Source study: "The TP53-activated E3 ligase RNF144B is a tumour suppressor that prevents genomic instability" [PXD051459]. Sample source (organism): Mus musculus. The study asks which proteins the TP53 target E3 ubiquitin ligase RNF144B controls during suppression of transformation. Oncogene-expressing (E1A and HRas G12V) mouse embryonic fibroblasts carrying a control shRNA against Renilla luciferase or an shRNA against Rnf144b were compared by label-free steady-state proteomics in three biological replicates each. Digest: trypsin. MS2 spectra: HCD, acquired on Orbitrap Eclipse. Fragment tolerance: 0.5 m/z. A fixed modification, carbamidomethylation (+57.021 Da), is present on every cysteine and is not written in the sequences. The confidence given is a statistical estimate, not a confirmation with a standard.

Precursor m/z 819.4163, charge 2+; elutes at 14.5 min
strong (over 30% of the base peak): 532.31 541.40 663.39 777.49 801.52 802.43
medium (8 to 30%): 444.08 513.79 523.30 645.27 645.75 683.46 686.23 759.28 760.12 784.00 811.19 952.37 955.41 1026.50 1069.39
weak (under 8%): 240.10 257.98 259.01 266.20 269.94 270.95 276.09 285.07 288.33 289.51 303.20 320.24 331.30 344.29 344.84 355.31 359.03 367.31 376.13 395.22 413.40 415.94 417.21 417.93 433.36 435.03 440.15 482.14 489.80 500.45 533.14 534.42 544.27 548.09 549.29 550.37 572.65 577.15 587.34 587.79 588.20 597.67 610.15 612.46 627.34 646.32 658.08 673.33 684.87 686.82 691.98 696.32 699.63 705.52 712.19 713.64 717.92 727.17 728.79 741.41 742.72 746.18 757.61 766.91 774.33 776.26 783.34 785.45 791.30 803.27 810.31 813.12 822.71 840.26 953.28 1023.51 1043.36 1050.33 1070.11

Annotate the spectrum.
y2 276.09
y4 444.08
y5 541.40
y7 683.46
y10 952.37
y11 1023.51
b2 285.07
b5 544.27
b7 686.23
b8 783.34
b10 955.41
b11 1026.50
b11++ 513.79
y5-H2O 523.30
a6 587.34
p-NH3++ 811.19
y10 iso1 953.28

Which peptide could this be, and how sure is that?
RQSATAAPGDAAPPAEK
Certainty: 0.99